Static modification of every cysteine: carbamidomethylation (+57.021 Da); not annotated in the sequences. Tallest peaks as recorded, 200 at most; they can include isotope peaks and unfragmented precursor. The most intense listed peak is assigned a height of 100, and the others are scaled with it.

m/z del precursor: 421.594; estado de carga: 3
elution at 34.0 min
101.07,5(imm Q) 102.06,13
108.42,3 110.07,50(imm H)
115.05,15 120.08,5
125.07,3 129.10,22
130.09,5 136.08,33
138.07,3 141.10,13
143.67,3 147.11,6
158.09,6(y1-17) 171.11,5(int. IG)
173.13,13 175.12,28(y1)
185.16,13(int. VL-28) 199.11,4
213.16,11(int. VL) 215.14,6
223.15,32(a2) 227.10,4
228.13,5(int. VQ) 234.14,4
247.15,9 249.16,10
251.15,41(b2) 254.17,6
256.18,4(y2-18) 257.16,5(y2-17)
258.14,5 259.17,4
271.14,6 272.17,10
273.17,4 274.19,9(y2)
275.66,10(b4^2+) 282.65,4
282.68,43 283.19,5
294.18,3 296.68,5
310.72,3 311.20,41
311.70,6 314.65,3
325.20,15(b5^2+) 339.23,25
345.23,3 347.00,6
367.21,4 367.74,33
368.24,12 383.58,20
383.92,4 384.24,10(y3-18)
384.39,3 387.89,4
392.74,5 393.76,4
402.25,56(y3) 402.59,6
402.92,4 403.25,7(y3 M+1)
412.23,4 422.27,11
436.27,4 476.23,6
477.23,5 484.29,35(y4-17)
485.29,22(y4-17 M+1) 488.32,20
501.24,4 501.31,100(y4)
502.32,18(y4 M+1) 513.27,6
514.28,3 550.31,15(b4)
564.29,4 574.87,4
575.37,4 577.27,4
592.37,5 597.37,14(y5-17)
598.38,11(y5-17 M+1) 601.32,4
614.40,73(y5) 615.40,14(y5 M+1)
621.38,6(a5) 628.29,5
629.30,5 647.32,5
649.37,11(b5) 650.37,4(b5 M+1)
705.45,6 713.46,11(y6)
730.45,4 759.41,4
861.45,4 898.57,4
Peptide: HIGK[GG]VLVQVR
Estimated confidence: confident
PTMs: a diglycine remnant of ubiquitin on K4
Backbone bonds with an ion: 7 of 9
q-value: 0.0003
Neutral mass: 1261.760 Da
Order not fixed by the main ion series: H1-I2, G3-K4

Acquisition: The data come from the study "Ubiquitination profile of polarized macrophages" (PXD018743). Sampled organism(s): Mus musculus. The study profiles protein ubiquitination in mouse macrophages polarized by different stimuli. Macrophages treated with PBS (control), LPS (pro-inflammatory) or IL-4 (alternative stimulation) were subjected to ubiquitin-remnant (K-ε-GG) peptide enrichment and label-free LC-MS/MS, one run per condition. Sample details: material: macrophages; treatment: vehicle (PBS); extract: K-ε-GG ubiquitin remnant peptide enrichment. Peptides were produced with trypsin as the protease. Precursors were fragmented using HCD; instrument: Q Exactive.